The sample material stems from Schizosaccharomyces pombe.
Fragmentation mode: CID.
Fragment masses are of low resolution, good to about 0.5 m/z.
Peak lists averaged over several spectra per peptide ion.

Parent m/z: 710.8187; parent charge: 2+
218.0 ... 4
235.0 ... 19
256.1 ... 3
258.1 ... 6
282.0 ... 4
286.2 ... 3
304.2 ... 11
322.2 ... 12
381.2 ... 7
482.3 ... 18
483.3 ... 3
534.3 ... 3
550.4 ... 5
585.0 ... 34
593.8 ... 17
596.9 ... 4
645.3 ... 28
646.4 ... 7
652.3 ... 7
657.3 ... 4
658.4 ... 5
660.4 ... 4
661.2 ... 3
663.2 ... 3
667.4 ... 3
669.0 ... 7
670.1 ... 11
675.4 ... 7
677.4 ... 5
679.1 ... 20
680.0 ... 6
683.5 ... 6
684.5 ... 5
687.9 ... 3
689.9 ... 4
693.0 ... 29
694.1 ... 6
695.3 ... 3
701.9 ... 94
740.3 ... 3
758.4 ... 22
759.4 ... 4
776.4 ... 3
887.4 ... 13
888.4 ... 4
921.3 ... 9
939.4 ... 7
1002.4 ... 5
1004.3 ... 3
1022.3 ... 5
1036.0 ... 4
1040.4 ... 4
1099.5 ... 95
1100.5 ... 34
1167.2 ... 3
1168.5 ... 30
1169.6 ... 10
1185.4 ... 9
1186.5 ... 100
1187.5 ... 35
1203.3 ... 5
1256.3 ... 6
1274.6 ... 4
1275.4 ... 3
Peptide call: SM(+15.99)SPDELYTYAK
Confidence: confident
Runners-up: none in contention
Modified residues: oxidation on M2; Matched intensity: 79%; Protein's organism: Schizosaccharomyces pombe; Order taken from the database: Y10-A11
Assigned peaks:
218.0 ... 4 = none
235.0 ... 19 = b(2)
256.1 ... 3 = none
258.1 ... 6 = none
282.0 ... 4 = none
286.2 ... 3 = none
304.2 ... 11 = b(3)-H2O
322.2 ... 12 = b(3)
381.2 ... 7 = y(3)
482.3 ... 18 = y(4)
483.3 ... 3 = y(4) isotope
534.3 ... 3 = b(5)
550.4 ... 5 = y(9)++
585.0 ... 34 = y(10)-H2O++
593.8 ... 17 = y(10)++
596.9 ... 4 = none
645.3 ... 28 = y(5)
646.4 ... 7 = y(5) isotope
652.3 ... 7 = none
657.3 ... 4 = none
658.4 ... 5 = none
660.4 ... 4 = none
661.2 ... 3 = none
663.2 ... 3 = b(6)
667.4 ... 3 = y(11)++
669.0 ... 7 = none
670.1 ... 11 = none
675.4 ... 7 = none
677.4 ... 5 = none
679.1 ... 20 = none
680.0 ... 6 = none
683.5 ... 6 = none
684.5 ... 5 = none
687.9 ... 3 = none
689.9 ... 4 = none
693.0 ... 29 = none
694.1 ... 6 = none
695.3 ... 3 = none
701.9 ... 94 = precursor-H2O++
740.3 ... 3 = y(6)-H2O
758.4 ... 22 = y(6)
759.4 ... 4 = y(6) isotope
776.4 ... 3 = b(7)
887.4 ... 13 = y(7)
888.4 ... 4 = y(7) isotope
921.3 ... 9 = b(8)-H2O
939.4 ... 7 = b(8)
1002.4 ... 5 = y(8)
1004.3 ... 3 = none
1022.3 ... 5 = b(9)-H2O
1036.0 ... 4 = none
1040.4 ... 4 = b(9)
1099.5 ... 95 = y(9)
1100.5 ... 34 = y(9) isotope
1167.2 ... 3 = none
1168.5 ... 30 = y(10)-H2O
1169.6 ... 10 = y(10)-H2O isotope
1185.4 ... 9 = b(10)-H2O
1186.5 ... 100 = y(10)
1187.5 ... 35 = y(10) isotope
1203.3 ... 5 = none
1256.3 ... 6 = none
1274.6 ... 4 = b(11)
1275.4 ... 3 = b(11) isotope